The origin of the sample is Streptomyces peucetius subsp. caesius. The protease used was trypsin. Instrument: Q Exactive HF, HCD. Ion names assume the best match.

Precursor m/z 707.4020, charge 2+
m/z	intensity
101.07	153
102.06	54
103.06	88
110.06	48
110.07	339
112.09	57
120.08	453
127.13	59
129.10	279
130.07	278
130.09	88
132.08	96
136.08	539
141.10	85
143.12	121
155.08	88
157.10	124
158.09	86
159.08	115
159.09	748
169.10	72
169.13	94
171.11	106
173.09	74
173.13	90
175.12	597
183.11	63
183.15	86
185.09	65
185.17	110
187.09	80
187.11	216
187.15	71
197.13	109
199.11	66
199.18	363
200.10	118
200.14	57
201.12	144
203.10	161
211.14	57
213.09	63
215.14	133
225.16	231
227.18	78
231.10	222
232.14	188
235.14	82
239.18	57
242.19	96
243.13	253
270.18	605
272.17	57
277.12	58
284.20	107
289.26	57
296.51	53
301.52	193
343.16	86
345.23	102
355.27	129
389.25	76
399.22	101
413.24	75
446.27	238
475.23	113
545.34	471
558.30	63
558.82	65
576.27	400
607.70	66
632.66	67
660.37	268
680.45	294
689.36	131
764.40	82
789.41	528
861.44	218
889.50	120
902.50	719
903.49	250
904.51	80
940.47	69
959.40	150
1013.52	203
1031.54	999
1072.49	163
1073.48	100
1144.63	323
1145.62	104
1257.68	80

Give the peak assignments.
[(175.12, "y1"), (345.23, "y3"), (446.27, "y4"), (545.34, "y5"), (660.37, "y6"), (789.41, "y7"), (902.50, "y8"), (1031.54, "y9"), (1144.63, "y10"), (157.10, "b2"), (270.18, "b3"), (158.09, "y1-NH3"), (1013.52, "y9-H2O"), (129.10, "a2"), (242.19, "a3"), (284.20, "internal GLI"), (413.24, "internal GLIE"), (102.06, "immonium E"), (112.09, "immonium R-NH3")]

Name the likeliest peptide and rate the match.
VGLIELEDVTAVR, 98%

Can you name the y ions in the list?
y1, y3, y4, y5, y6, y7, y8, y9 and y10.

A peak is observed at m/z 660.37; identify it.
For m/z 660.37, the assignment is y6: the last 6 residues (DVTAVR), charge 1+.

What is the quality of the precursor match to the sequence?
We calculate m/z 707.4010, so the error is +1.4 ppm.